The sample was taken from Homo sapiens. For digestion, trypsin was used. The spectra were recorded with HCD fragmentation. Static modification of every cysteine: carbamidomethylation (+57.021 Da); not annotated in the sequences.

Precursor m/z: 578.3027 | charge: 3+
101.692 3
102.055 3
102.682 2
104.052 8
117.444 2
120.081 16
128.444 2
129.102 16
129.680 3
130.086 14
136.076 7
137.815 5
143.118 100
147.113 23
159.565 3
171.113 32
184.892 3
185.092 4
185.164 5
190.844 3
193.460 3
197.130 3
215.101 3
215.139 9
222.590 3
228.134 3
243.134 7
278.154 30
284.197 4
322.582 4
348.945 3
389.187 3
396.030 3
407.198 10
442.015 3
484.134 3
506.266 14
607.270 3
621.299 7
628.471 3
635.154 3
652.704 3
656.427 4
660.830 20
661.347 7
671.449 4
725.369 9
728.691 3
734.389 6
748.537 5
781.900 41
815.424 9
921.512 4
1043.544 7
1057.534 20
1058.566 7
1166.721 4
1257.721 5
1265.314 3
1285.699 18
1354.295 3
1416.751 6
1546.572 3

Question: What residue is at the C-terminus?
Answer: Lysine, K.

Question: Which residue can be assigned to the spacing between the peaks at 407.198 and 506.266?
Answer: The difference is 99.068, which corresponds to valine (V), residue mass 99.068.

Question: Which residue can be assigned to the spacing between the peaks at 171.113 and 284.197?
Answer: Taking the difference yields 113.084, in agreement with leucine or isoleucine (L/I), residue mass 113.084.

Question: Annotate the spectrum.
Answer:
147.113: y1+ +K
278.154: y2+ +M
407.198: y3+ +E
506.266: y4+ +V
621.299: y5+ +D
734.389: y6+ +L
660.830: y11++
725.369: y12++ +E
781.900: y13++ +L
171.113: b2+ +AV
284.197: b3+ +L
129.102: y1-H2O+
130.086: y1-NH3+
389.187: y3-H2O+
143.118: a2+
215.139: int(LE-CO)
243.134: int(LE)
102.055: imm. E
104.052: imm. M
120.081: imm. F

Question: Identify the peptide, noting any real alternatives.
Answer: AVLEPRDFALDVEMK
Certainty: very strong

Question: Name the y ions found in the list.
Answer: y1, y2, y3, y4, y5, y6, y11, y12 and y13.

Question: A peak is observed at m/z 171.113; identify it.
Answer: m/z 171.113 is due to b2+, that is, the first 2 residues (AV), charge 1+.

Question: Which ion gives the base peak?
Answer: The ion at m/z 143.118 is a2+, corresponding to the first 2 residues (AV), charge 1+, minus CO.